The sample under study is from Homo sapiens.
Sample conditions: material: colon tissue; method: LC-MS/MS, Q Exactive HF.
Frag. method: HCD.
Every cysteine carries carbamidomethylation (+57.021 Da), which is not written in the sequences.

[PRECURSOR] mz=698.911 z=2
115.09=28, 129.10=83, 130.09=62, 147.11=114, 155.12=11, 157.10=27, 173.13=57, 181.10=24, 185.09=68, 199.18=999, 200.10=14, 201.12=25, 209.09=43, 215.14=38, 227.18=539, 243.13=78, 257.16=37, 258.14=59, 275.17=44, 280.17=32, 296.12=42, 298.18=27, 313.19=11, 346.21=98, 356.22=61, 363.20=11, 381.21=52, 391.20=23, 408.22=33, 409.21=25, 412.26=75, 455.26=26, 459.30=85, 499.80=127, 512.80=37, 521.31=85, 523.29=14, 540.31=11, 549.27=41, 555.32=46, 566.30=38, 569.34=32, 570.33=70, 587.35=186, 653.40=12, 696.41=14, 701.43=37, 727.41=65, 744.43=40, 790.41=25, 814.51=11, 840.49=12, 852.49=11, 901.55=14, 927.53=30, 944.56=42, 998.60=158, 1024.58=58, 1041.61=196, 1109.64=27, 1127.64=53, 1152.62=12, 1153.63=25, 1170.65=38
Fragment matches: 129.10 = y1-H2O+, 130.09 = y1-NH3+, 147.11 = y1+, 157.10 = int(PS-CO), 173.13 = int(SL-CO), 185.09 = int(PS), 199.18 = a2+, 200.10 = int(AQ), 201.12 = int(SL), 215.14 = int(IE-CO), 227.18 = b2+, 243.13 = int(IE), 257.16 = y2-H2O+, 258.14 = y2-NH3+, 275.17 = y2+, 280.17 = int(PSL-H2O), 298.18 = int(PSL), 313.19 = int(QLA), 346.21 = y3+, 356.22 = b3+, 455.26 = int(PSLR(+0.98)), 459.30 = y4+, 512.80 = y9-NH3++, 521.31 = y9++, 570.33 = y5-NH3+, 587.35 = y5+, 696.41 = int(PSLR(+0.98)QL), 727.41 = y6-NH3+, 744.43 = y6+, 840.49 = y7-NH3+, 927.53 = y8-NH3+, 944.56 = y8+, 1024.58 = y9-NH3+, 1041.61 = y9+, 1153.63 = y10-NH3+, 1170.65 = y10+
Leading candidate: IIEPSLR(+0.98)QLAQK
Estimated confidence: strong, 95%
PTMs: citrullination on R7
Calculated monoisotopic mass: 1395.8086 Da
Bond coverage: 9 of 11
Protein match: Ubiquitin-ribosomal protein eL40 fusion protein (UBA52, P62987)
Taxon: Homo sapiens
Stretches of unproven order: S5-L6